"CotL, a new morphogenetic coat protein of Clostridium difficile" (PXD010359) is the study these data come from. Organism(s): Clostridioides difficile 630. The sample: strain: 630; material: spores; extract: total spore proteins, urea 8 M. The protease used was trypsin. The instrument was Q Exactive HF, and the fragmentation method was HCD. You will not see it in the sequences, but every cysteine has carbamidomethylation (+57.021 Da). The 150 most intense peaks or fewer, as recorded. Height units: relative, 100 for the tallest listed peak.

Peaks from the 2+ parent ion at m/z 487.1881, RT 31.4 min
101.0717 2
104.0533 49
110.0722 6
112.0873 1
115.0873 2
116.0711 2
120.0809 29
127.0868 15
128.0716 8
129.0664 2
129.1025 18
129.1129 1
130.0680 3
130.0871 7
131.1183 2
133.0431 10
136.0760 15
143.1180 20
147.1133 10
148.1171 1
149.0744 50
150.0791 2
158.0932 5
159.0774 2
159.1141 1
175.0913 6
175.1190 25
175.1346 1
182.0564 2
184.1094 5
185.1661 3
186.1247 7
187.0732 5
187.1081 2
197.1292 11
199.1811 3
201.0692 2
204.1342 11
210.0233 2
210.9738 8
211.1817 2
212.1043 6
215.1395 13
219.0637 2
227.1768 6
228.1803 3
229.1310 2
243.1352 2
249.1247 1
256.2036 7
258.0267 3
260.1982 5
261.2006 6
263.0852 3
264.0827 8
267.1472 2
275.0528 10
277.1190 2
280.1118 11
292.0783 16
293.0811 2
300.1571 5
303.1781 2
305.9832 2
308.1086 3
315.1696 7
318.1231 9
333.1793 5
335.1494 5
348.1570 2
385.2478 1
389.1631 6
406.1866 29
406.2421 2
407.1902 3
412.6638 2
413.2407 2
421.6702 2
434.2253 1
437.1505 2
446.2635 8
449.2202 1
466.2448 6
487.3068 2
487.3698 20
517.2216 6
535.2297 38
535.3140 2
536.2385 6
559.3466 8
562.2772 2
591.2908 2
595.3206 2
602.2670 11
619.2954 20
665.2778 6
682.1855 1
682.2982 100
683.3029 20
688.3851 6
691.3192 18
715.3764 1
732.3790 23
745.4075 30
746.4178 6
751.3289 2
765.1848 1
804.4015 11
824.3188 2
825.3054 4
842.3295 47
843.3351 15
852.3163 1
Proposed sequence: MCFEACR
Assignment confidence: 0.99
Modifications: only the fixed ones
Chemical formula: C38H60N12O12S3
Theoretical neutral mass: 972.3616 Da
Precursor mass error: +0.1 ppm
Matched intensity: 47%
Bond coverage: 6 of 6
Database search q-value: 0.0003
Protein match: Hydrolase, NUDIX family (CD630_04520, Q188P1)
Position in protein: 189-195
Species: Clostridioides difficile
Identified fragments:
- 682.2982: y(5)
- 104.0533: imm M
- 842.3295: y(6)
- 535.2297: y(4)
- 406.1866: y(3)
- 120.0809: imm F
- 175.1190: y(1)
- 683.3029: y(5) 13C
- 292.0783: b(2)
- 843.3351: y(6) 13C
- 280.1118: internal CF-CO
- 133.0431: imm C(cam)
- 318.1231: y(2)-NH3
- 264.0827: a(2)
- 389.1631: y(3)-NH3
- 665.2778: y(5)-NH3
- 517.2216: y(4)-H2O
- 158.0932: y(1)-NH3
- 335.1494: y(2)
- 825.3054: y(6)-NH3
- 308.1086: internal CF
- 407.1902: y(3) 13C
- 277.1190: internal FE
- 421.6702: y(6)^2+
- 348.1570: internal FEA
- 293.0811: b(2) 13C
- 824.3188: y(6)-H2O
- 412.6638: y(6)-H2O^2+
- 437.1505: internal CFE
- 129.1129: imm R
- 249.1247: internal FE-CO
- 112.0873: imm R-NH3